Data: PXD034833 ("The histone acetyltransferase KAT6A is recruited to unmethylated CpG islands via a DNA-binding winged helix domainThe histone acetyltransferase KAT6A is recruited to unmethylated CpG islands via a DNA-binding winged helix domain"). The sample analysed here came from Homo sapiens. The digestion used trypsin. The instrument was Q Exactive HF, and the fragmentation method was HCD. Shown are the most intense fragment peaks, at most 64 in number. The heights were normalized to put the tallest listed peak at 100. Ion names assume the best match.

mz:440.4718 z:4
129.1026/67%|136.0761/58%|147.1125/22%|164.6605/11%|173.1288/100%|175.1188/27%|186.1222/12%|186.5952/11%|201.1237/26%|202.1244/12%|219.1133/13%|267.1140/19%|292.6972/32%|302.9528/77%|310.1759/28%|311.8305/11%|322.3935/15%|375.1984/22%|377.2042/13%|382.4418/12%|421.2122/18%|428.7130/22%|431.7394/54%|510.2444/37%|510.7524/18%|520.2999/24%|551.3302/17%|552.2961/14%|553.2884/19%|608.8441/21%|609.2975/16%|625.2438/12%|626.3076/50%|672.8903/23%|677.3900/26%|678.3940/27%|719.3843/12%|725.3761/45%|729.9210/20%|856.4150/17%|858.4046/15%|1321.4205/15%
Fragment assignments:
ion	m/z
y1-H2O	129.1026
imm(Y)	136.0761
y1	147.1125
y6++	428.7130
y7++	510.2444
b6-H2O	609.2975
y4	626.3076
y5	725.3761
y6	856.4150
ID: EKPSQGIYMVYC(+57.02)RK
Chance of being right: 90%
Elemental formula: C77H123N21O22S2 | Mass error: -0.7 ppm | Intensity explained: 30% | Cleavages seen: 5 of 13 | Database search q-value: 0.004 | From protein: PHD finger protein 6 (PHF6, Q8IWS0) | Position in protein: 117-130 | Species: Homo sapiens | Observed mass: 1757.858 Da